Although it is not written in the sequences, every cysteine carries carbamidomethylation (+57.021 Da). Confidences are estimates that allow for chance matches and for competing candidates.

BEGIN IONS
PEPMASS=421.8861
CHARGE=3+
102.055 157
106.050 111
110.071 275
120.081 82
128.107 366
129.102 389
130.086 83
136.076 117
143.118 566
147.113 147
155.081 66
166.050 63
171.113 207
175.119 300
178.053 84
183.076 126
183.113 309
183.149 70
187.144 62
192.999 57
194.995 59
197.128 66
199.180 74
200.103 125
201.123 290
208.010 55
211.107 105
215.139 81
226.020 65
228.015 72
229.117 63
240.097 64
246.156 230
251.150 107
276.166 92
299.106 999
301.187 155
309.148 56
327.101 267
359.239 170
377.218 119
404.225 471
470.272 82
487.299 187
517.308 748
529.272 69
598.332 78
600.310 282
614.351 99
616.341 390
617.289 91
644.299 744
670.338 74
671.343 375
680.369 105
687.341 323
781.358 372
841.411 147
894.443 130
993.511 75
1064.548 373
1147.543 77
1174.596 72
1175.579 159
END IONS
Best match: AQAVLHPEQDR 0.99
Modifications: none
Formula: C53H86N18O18
Theoretical neutral mass: 1262.6367 Da
Precursor mass error: -0.2 ppm
Intensity explained: 23%
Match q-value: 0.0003
Residues whose order the peaks leave open: A1-Q2, P7-D10
Fragment ions: E immonium (102.055); H immonium (110.071); y1 (175.119); b2-NH3 (183.076); b2 (200.103); y5 (644.299); y6 (781.358); y7 (894.443); y8 (993.511); y9 (1064.548); y10-H2O (1174.596); y10-NH3 (1175.579)

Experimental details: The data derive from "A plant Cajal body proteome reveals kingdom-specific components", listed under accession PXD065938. Material from Nicotiana benthamiana was analysed. The proteins were cleaved with trypsin. Fragment m/z values are singly charged equivalents where a charge could be assigned, and as recorded otherwise.